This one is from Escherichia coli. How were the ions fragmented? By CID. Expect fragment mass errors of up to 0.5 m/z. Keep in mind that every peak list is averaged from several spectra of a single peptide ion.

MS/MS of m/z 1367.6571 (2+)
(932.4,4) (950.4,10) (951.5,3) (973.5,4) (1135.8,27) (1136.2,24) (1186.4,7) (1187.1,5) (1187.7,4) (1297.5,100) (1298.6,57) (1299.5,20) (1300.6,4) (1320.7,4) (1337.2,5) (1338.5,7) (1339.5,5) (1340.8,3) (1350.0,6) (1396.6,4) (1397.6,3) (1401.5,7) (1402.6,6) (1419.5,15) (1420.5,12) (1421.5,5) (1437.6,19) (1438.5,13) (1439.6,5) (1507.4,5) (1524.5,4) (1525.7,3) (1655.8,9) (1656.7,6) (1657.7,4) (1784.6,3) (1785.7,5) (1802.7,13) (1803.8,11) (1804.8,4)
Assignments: 950.4 (y8); 1297.5 (y11 +PSY); 1396.6 (y12 +V); 1524.5 (y13 +Q); 1655.8 (y14 +M); 1802.7 (y15 +F); 1135.8 (y20++); 1338.5 (b12); 1437.6 (b13 +V); 1785.7 (y15-NH3); 1419.5 (b13-H2O); 951.5 (y8 isotope); 1298.6 (y11 isotope); 1339.5 (b12 isotope); 1397.6 (y12 isotope); 1420.5 (b13-H2O isotope); 1438.5 (b13 isotope); 1525.7 (y13 isotope); 1656.7 (y14 isotope); 1803.8 (y15 isotope)
Leading candidate: DFTTPGVTIFMQVPSYGDELQNFK (confidence 0.90)
Molecular formula: C125H184N28O39S; Theoretical neutral mass: 2733.2996 Da; Protein: Cell division protein ZipA (zipA, P77173); Residues: 260-283